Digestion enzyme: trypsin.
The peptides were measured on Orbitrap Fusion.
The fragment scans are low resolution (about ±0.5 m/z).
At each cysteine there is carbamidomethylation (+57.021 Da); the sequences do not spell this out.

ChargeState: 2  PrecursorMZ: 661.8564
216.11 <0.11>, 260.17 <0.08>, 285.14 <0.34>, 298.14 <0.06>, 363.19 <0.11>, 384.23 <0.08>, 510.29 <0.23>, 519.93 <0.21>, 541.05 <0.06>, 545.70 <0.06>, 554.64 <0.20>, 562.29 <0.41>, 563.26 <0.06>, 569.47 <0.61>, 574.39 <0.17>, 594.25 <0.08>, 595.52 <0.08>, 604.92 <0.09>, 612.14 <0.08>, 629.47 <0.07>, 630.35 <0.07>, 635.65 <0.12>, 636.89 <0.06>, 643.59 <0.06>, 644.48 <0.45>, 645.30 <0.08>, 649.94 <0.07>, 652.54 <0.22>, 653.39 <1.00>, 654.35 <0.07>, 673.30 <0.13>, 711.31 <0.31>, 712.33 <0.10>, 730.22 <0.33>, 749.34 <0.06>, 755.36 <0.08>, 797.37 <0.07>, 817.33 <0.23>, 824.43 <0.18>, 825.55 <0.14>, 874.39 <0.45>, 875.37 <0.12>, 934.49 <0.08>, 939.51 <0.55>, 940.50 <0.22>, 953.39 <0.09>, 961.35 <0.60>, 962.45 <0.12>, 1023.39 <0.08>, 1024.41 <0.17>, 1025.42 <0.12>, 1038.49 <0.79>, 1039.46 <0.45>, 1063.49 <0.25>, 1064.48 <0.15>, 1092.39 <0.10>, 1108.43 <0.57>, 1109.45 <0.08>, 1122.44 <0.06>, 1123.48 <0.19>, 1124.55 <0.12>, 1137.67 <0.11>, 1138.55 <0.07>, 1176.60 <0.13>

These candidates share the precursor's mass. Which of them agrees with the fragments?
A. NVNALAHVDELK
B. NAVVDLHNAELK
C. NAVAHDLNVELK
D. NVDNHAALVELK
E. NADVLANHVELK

Chosen: B (NAVVDLHNAELK). A count of matched b and y ions gives 6 for A, 17 for B, 10 for C, 6 for D and 7 for E.

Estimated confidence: firm
Peak labels:
y2 260.17
b3 285.14
b4 384.23
y9++ 519.93
y10++ 569.47
y5 574.39
b6-H2O 594.25
y11++ 604.92
y6 711.31
y6 iso1 712.33
b7 749.34
y7 824.43
b9 934.49
y8 939.51
y8 iso1 940.50
y9 1038.49
y9 iso1 1039.46
b10 1063.49
b10 iso1 1064.48
y10 1137.67
y10 iso1 1138.55
b11 1176.60